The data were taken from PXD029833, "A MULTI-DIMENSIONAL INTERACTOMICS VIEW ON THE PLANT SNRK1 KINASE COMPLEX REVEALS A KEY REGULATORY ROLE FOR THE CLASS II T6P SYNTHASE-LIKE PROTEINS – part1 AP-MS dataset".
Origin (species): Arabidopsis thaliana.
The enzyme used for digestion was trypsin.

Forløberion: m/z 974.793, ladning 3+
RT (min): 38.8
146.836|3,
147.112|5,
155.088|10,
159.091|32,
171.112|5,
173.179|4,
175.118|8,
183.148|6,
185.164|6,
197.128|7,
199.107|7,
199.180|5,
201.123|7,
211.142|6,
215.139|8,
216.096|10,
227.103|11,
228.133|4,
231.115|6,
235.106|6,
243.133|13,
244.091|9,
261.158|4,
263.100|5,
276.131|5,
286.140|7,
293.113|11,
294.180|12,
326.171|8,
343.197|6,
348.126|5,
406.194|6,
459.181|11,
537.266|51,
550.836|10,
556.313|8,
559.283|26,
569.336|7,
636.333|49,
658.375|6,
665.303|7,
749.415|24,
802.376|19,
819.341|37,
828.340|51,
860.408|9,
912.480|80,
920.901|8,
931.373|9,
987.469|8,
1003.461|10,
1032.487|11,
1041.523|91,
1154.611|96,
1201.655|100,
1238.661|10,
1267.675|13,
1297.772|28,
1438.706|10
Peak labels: y1 147.112, y2 294.180, y4 537.266, y5 636.333, y6 749.415, y7 912.480, y8 1041.523, y9 1154.611, b5 459.181, y3-NH3 406.194, b8-H2O 802.376, internal LG 171.112, internal TL-H2O 197.128, internal TL 215.139, internal TN 216.096, internal LGG 228.133, internal DF-CO 235.106, internal LE 243.133, internal NE 244.091, internal FL 261.158, internal DF 263.100, internal EY 293.113
Leading candidate: ATNGDTFLGGEDFDNTLLEYLVNEFK
Confidence: 90%
Modified residues: none; Formula: C131H192N30O46; Calculated mass: 2921.3607 Da; Intensity explained: 51%; Backbone bonds with an ion: 9 of 25; Neutral mass: 2921.357 Da; Order taken from the database: A1-D5, T6-L17, N23-E24